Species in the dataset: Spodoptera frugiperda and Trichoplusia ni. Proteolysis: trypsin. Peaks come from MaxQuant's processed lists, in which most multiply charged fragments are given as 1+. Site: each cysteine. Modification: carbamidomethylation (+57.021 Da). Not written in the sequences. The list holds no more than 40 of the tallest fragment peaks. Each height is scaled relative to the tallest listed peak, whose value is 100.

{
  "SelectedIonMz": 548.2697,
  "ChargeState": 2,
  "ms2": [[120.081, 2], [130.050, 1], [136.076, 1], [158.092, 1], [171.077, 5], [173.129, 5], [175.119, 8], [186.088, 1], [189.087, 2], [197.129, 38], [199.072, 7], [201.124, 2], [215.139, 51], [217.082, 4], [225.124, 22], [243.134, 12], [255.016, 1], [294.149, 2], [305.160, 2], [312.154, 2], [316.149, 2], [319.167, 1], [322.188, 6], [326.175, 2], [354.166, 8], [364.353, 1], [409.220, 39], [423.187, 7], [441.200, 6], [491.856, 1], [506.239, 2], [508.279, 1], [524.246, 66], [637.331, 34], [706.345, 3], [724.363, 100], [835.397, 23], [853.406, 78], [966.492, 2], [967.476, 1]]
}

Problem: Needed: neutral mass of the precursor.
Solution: From (m/z − 1.00728) × 2 we get 1094.525 Da.

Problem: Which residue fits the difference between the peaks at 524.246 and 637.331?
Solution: The peaks are 113.085 apart, matching leucine or isoleucine (L/I) with residue mass 113.084.

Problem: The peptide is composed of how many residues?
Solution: The peptide is 9 residues long.

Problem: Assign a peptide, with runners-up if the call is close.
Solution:
* ELESLDSFR, 99%

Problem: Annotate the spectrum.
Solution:
ion	m/z
imm. F	120.08
y1-NH3	158.09
int SL-CO	173.13
y1	175.12
int ES-CO	189.09
int ES-H2O	199.07
int SL	201.12
a2	215.14
int ES	217.08
b2-H2O	225.12
b2	243.13
y2-NH3	305.16
int SLD	316.15
y5^2	319.17
y2	322.19
b3-H2O	354.17
y3	409.22
b4-H2O	441.20
y4-H2O	506.24
y4	524.25
y5	637.33
y6	724.36
y7-H2O	835.40
y7	853.41
y8	966.49

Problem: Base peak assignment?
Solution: The annotation at m/z 724.363 is y6, which stands for the last 6 residues (SLDSFR), charge 1+.

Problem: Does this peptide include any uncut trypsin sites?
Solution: There are none.